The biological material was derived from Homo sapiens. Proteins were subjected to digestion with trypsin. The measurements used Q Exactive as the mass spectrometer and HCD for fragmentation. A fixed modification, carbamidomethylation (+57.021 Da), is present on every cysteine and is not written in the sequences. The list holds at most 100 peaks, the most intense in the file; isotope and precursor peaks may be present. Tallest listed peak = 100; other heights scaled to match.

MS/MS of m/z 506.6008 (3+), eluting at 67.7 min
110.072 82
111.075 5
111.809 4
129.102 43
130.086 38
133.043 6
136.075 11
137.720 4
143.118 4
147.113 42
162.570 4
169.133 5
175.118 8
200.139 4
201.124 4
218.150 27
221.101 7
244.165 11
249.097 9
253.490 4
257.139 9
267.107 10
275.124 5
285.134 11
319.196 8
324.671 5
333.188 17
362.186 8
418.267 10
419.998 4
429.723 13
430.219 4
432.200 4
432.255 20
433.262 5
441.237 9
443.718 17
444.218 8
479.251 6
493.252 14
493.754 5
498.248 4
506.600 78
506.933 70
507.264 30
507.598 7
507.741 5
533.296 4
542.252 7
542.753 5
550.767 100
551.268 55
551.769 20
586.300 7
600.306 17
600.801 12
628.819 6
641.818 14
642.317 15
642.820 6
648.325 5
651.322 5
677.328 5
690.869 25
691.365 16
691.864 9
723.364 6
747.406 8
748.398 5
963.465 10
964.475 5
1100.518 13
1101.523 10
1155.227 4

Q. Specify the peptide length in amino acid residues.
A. Its length is 13 residues.

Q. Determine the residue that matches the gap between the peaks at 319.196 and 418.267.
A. Spacing 99.071 -> valine (V), residue mass 99.068.

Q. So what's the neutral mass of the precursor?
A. Computed: 1516.781 Da. Method: (m/z − 1.00728) × 3.

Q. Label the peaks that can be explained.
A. 110.07 H immonium | 111.08 H immonium 13C | 129.10 y1-H2O+ | 130.09 y1-NH3+ | 136.08 Y immonium | 147.11 y1+ | 200.14 y2-H2O+ | 201.12 y2-NH3+ | 218.15 y2+ | 257.14 a2+ | 285.13 b2+ | 319.20 y3+ | 362.19 b6++ | 418.27 y4+ | 441.24 b3+ | 443.72 b7++ | 444.22 b7++ 13C | 493.25 b8++ | 493.75 b8++ 13C | 506.60 prec+++ | 506.93 prec+++ 13C | 507.26 prec+++ 13C2 | 507.60 prec+++ 13C3 | 533.30 y5+ | 542.25 b9-NH3++ | 542.75 b9-NH3++ 13C | 550.77 b9++ | 551.27 b9++ 13C | 551.77 b9++ 13C2 | 600.31 b10++ | 641.82 b11-H2O++ | 642.32 b11-NH3++ | 642.82 b11-NH3++ 13C | 677.33 b12-H2O++ | 690.87 y12++ | 691.37 y12++ 13C | 691.86 y12++ 13C2 | 723.36 b6+ | 963.47 y9-NH3+ | 964.48 y9-NH3+ 13C | 1100.52 b9+ | 1101.52 b9+ 13C

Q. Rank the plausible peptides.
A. HFRPGQYVDVTAK, confident, 99%

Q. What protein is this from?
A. Large ribosomal subunit protein uL3m (MRPL3, P09001), residues 197 to 209.

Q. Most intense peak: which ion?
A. The ion b9++ accounts for m/z 550.767: the first 9 residues (HFRPGQYVD), charge 2+.

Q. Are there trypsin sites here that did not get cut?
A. No.

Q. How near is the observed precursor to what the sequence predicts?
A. The error is +1.3 ppm, given a calculated m/z of 506.6002.